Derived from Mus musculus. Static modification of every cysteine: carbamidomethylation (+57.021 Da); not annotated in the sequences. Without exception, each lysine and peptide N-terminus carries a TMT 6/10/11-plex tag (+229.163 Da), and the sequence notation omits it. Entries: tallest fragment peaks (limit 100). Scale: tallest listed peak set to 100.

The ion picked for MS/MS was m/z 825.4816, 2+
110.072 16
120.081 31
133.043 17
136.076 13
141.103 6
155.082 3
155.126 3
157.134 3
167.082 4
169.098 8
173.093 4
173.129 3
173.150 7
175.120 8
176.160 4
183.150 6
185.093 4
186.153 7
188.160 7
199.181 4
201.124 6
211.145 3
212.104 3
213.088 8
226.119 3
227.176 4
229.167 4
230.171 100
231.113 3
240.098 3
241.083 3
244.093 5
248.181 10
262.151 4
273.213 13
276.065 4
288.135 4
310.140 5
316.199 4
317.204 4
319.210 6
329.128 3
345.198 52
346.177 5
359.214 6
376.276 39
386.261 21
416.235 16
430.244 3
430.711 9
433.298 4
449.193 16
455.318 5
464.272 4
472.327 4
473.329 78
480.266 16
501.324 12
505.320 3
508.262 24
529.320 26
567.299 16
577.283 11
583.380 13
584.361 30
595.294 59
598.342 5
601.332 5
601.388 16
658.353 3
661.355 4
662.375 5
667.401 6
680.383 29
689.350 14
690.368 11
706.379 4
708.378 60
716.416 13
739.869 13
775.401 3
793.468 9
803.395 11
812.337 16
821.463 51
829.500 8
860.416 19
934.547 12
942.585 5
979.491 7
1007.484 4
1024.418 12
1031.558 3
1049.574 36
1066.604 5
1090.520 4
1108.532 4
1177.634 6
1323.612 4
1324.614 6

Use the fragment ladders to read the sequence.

The precursor ion at m/z 825.4816 carries charge 2+, so its neutral mass is 1648.949 Da.

We read the y series from the C-terminus, starting from water plus a proton (19.018):
y1 376.276: +357.258 = K(+229.16)
y2 473.329: +97.053 = P
y3 601.388: +128.059 = Q
y4 716.416: +115.028 = D
y5 829.500: +113.084 = L/I
y6 942.585: +113.085 = L/I
From the last y ion to the whole peptide (MH+): 707.37 = an unresolved gap

b series (read from the N-terminus; start 1.007, a proton):
b1 345.198: +344.191 = a gap consistent with D, after taking off the terminal +229.16
b2 508.262: +163.064 = Y
b3 595.294: +87.032 = S
b4 708.378: +113.084 = L/I
b5 821.463: +113.085 = L/I
b6 934.547: +113.084 = L/I
b7 1049.574: +115.027 = D
b8 1177.634: +128.060 = Q
From the last b ion to the whole peptide (MH+ - H2O): 454.31 = a gap that may be K(+229.16) + P (this step gives no order)

So far the sequence reads (344.191 Da)YSLLLDQPK, with masses in place of the unread parts. Mass does not tell L from I, so L stands for either.

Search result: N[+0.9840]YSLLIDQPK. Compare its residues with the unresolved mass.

- [+229.1629]-N[+0.9840]: calculated 344.190, observed 344.191
Its calculated mass is 1648.944 Da, and the precursor gives 1648.949.

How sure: 0.99
Peaks accounted for:
y1	376.28
y2	473.33
y3	601.39
y4	716.42
y5	829.50
y6	942.59
b1	345.20
b2	508.26
b3	595.29
b4	708.38
b5	821.46
b6	934.55
b7	1049.57
b8	1177.63
y2-H2O	455.32
y3-H2O	583.38
y3-NH3	584.36
b3-H2O	577.28
b4-H2O	690.37
b7-H2O	1031.56
a1	317.20
a2	480.27
a3	567.30
a4	680.38
a5	793.47
SL-CO internal	173.13
LL-CO internal	199.18
SL internal	201.12
QP internal	226.12
LL internal	227.18
DQ internal	244.09
imm(Y)	136.08
tag ion	230.17